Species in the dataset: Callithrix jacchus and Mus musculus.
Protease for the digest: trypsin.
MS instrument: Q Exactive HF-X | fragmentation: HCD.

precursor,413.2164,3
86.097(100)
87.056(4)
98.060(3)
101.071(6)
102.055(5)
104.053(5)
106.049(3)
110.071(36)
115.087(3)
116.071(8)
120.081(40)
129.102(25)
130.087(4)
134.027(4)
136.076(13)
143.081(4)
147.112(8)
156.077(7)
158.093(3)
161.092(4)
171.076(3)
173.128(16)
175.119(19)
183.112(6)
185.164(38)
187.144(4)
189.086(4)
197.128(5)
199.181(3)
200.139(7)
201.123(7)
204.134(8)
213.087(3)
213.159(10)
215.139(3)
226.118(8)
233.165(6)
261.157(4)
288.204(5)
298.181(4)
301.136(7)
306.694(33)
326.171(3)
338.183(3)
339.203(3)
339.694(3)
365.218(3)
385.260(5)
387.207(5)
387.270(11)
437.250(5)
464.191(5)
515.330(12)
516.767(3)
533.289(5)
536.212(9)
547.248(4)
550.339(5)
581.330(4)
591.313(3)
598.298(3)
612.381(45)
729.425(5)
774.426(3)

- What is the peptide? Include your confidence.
  #1 STQFSHLVYR (high)

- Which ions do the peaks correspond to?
  86.10: imm L/I, 101.07: imm Q, 110.07: imm H, 120.08: imm F, 136.08: imm Y, 158.09: y_1-17, 161.09: a_2, 171.08: b_2-18, 175.12: y_1, 189.09: b_2, 338.18: y_2, 437.25: y_3, 516.77: y_8-17^2+, 550.34: y_4, 774.43: y_6

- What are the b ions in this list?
  b2.

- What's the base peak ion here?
  The peak at m/z 86.097 belongs to imm L/I, i.e. the immonium ion of leucine or isoleucine.

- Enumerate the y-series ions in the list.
  y1, y2, y3, y4 and y6.

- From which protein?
  Spermatogenesis-associated protein 2 (SPATA2, U3ENS0, Callithrix jacchus), residues 511 to 520.